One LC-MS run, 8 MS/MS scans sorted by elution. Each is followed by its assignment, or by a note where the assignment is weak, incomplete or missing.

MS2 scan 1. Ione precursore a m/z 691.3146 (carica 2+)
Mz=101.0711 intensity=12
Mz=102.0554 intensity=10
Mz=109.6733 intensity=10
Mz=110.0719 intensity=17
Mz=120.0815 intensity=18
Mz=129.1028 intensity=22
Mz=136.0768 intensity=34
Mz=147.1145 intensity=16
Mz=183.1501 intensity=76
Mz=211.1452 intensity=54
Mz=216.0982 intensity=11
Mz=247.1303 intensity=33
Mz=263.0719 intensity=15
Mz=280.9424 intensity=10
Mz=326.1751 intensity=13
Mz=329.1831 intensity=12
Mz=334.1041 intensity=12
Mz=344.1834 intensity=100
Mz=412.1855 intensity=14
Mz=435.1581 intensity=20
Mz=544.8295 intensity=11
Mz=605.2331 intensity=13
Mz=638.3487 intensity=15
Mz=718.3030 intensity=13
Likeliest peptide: M(ox)DATSTLSSQPLD [90%]
Molecular formula: C55H92N14O25S
Theoretical neutral mass: 1380.6079 Da
Backbone bonds with an ion: 5 of 12
Matched peaks: 247.1303 [y2 +LD]; 344.1834 [y3 +P]; 263.0719 [b2 +M(ox)D]; 334.1041 [b3 +A]; 435.1581 [b4 +T]; 326.1751 [y3-18]; 605.2331 [b6-18]; 718.3030 [b7-18]; 101.0711 [imm Q]

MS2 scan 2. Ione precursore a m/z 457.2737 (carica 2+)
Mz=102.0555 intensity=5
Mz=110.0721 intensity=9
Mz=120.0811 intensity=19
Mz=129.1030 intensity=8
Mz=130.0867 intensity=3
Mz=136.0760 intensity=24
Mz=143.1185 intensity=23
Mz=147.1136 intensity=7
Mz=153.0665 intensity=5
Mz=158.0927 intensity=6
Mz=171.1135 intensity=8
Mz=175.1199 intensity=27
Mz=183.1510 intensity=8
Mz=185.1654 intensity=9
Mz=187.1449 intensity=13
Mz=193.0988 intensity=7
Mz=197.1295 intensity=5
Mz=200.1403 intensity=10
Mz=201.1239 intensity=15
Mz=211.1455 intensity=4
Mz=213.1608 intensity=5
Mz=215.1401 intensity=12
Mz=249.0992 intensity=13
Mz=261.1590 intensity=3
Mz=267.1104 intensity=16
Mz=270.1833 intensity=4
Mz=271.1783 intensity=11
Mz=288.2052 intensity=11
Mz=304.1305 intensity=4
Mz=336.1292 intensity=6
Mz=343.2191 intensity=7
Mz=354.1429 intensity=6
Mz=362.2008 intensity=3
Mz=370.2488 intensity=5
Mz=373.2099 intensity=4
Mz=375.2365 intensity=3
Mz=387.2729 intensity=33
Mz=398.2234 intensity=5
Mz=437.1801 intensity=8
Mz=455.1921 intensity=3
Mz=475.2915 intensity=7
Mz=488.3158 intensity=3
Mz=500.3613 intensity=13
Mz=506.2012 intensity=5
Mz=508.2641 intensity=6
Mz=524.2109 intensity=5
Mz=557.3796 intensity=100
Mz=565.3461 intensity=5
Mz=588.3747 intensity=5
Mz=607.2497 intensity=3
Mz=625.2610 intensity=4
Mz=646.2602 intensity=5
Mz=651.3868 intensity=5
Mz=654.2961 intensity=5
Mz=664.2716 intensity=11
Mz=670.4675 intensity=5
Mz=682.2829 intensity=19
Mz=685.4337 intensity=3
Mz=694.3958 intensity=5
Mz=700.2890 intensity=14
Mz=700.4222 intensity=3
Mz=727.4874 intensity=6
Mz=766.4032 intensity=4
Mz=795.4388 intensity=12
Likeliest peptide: DIPIITNK [90%]
Molecular formula: C41H72N10O13
Theoretical neutral mass: 912.5280 Da
Backbone bonds with an ion: 6 of 7
Matched peaks: 147.1136 [y1 +K]; 261.1590 [y2 +N]; 362.2008 [y3 +T]; 475.2915 [y4 +I]; 588.3747 [y5 +I]; 685.4337 [y6 +P]; 343.2191 [y6^2]; 129.1030 [y1-18]; 130.0867 [y1-17]; 201.1239 [a2]
Likely also present: EHSTSTGIGLVLR (3+, m/z 457.26): 175.1199 [y1]; 267.1104 [b2]; 288.2052 [y2]; 354.1429 [b3]; 387.2729 [y3]; 455.1921 [b4]; 500.3613 [y4]; 557.3796 [y5]; 670.4675 [y6]; 727.4874 [y7]

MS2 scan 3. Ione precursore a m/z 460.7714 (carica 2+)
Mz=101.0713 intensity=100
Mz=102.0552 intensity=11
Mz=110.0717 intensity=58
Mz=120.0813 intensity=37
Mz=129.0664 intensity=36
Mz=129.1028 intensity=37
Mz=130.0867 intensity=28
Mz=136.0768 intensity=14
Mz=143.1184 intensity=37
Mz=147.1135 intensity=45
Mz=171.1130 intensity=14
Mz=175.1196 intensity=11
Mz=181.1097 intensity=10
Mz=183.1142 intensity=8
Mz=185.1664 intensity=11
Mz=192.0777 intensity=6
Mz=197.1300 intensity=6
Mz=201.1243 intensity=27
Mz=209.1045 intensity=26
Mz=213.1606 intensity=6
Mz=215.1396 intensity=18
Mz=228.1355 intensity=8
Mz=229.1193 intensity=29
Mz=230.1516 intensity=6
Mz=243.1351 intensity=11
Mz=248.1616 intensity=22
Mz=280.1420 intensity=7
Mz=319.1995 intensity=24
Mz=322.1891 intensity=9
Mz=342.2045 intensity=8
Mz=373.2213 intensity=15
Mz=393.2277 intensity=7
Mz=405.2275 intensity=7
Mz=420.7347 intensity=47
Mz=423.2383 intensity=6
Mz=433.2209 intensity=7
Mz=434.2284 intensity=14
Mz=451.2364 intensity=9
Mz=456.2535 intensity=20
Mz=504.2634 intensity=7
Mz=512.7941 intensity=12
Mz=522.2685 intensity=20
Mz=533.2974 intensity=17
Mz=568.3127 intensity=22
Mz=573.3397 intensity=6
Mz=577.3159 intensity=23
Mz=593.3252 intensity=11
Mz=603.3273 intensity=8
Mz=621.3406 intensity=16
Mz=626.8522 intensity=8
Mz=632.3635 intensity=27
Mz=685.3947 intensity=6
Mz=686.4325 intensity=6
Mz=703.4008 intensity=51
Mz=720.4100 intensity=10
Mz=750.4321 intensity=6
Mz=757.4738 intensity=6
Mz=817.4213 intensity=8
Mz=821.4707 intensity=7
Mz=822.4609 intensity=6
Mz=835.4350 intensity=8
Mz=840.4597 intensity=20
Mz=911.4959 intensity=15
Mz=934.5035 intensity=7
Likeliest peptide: VAMM(ox)LVLK [45%]; or VAM(ox)MLVLK [40%]
The peaks do not settle the modification site.
Matched peaks under the best match: 147.1135 [y1 +K]; 750.4321 [y6]; 821.4707 [y7 +A]; 171.1130 [b2 +VA]; 129.1028 [y1-18]; 130.0867 [y1-17]; 143.1184 [a2]

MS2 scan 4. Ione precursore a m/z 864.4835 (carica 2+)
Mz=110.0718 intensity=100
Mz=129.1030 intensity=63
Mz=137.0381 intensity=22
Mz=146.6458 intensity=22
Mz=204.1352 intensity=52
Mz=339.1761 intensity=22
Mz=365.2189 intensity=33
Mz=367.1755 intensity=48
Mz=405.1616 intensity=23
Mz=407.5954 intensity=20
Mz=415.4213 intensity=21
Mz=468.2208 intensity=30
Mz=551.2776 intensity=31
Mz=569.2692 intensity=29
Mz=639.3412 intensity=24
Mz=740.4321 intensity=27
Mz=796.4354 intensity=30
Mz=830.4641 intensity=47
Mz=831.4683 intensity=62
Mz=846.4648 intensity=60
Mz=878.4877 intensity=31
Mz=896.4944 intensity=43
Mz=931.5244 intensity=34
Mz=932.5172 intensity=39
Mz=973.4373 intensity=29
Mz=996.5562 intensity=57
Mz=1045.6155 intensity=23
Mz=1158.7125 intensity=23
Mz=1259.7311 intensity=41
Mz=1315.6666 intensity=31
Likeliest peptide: KESLFTAMRTVLFGK [50%]
Matched peaks: 204.1352 [y2 +GK]; 129.1030 [y1-18]

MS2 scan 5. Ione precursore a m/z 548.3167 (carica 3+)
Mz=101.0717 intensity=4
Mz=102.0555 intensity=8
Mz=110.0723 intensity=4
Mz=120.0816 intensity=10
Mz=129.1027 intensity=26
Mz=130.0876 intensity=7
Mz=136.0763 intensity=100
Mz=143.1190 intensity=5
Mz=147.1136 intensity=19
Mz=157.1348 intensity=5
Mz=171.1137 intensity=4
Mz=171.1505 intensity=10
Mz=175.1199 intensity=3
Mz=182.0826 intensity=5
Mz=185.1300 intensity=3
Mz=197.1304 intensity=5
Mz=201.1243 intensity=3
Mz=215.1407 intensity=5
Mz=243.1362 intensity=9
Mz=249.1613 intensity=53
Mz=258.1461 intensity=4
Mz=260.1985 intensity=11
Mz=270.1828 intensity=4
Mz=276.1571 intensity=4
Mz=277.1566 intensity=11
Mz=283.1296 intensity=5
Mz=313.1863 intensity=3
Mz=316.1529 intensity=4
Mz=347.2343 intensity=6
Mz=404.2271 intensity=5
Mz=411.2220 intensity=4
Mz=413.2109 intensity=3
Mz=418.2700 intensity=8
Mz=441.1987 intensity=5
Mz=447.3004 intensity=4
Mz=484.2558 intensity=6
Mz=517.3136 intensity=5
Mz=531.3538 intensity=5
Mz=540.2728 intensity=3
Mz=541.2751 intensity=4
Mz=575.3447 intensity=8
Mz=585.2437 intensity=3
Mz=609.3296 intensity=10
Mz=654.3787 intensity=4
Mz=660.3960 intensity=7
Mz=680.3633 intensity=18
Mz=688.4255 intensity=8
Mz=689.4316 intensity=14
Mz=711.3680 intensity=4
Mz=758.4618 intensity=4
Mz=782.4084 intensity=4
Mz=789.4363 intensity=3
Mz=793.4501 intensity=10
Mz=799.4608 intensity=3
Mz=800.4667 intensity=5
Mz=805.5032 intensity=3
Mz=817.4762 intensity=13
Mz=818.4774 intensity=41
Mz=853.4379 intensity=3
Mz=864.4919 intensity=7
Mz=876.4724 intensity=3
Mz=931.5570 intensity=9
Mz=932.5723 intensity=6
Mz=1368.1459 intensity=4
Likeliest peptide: IKLPSLDSEEIASLK [90%]
Molecular formula: C73H127N17O25
Theoretical neutral mass: 1641.9189 Da
Backbone bonds with an ion: 9 of 14
Matched peaks: 147.1136 [y1 +K]; 260.1985 [y2 +L]; 347.2343 [y3 +S]; 418.2700 [y4 +A]; 531.3538 [y5 +I]; 660.3960 [y6 +E]; 789.4363 [y7 +E]; 876.4724 [y8 +S]; 270.1828 [b5^2]; 129.1027 [y1-18]; 130.0876 [y1-17]; 201.1243 [y4-17^2]; 102.0555 [imm E]

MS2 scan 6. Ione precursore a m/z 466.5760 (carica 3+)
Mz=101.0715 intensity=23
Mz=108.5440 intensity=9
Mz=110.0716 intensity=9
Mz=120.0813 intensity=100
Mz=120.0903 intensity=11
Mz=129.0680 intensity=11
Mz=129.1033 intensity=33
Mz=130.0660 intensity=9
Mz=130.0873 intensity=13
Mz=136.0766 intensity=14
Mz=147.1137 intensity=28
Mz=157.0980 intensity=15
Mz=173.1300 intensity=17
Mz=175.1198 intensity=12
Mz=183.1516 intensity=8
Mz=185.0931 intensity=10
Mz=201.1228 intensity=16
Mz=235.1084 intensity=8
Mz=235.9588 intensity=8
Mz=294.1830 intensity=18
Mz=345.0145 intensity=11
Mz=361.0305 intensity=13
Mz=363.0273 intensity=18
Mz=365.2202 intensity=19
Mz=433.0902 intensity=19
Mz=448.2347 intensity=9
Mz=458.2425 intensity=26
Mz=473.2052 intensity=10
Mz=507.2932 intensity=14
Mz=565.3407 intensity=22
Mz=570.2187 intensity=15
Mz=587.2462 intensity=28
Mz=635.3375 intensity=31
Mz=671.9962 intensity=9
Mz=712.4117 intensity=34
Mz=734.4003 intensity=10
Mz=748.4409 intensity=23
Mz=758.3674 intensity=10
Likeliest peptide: DDKNNVFSIAFK [99%]
Molecular formula: C63H96N16O20
Theoretical neutral mass: 1396.6987 Da
Backbone bonds with an ion: 7 of 11
Matched peaks: 147.1137 [y1 +K]; 294.1830 [y2 +F]; 365.2202 [y3 +A]; 565.3407 [y5 +SI]; 712.4117 [y6 +F]; 473.2052 [b4]; 587.2462 [b5 +N]; 129.1033 [y1-18]; 130.0873 [y1-17]; 570.2187 [b5-17]; 173.1300 [int. SI-28]; 201.1228 [int. SI]; 235.1084 [int. FS]; 120.0813 [imm F]

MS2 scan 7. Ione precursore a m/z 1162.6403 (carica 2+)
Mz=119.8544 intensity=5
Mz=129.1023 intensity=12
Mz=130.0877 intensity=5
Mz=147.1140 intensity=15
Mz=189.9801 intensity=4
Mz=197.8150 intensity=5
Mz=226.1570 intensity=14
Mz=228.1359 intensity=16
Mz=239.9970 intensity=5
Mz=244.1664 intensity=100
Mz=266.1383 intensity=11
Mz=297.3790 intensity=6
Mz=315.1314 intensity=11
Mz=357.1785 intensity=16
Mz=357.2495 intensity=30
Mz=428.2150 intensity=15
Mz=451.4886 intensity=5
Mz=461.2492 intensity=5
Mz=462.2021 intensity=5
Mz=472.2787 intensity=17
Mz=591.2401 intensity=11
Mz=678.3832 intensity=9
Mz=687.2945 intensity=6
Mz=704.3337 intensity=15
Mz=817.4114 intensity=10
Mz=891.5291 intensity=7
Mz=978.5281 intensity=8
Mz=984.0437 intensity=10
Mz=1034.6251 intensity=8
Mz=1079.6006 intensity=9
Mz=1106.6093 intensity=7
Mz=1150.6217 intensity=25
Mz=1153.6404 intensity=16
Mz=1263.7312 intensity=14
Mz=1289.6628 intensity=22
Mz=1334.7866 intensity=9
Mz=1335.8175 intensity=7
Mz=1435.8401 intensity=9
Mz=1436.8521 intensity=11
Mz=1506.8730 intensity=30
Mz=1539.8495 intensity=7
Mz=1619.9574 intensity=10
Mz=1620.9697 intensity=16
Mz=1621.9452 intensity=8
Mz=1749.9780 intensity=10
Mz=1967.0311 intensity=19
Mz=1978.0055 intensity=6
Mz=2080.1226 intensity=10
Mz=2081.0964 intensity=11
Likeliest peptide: not identified

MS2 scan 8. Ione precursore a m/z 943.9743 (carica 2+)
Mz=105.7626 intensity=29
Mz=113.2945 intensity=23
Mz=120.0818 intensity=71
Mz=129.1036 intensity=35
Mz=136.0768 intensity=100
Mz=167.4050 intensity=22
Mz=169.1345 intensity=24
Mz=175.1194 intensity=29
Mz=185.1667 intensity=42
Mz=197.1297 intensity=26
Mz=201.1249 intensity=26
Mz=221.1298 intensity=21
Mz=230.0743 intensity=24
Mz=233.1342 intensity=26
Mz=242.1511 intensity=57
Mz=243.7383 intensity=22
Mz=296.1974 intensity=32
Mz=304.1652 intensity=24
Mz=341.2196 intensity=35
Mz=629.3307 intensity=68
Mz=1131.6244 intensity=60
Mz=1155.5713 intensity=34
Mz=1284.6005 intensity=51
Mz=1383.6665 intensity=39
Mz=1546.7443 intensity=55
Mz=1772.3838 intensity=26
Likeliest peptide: GALVYVEADAANYVFER [90%]
Molecular formula: C86H127N21O27
Theoretical neutral mass: 1885.9210 Da
Backbone bonds with an ion: 7 of 16
Matched peaks: 175.1194 [y1 +R]; 304.1652 [y2 +E]; 1155.5713 [y10]; 1284.6005 [y11 +E]; 1383.6665 [y12 +V]; 1546.7443 [y13 +Y]; 242.1511 [b3 +GAL]; 341.2196 [b4 +V]; 120.0818 [imm F]; 136.0768 [imm Y]

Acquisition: Organism: Saccharomyces cerevisiae. Sample details: material: mitochondria; genotype: wild type; method: Orbitrap Exploris 480, DDA positive mode. The digest was prepared with trypsin. Ion dissociation was performed by HCD.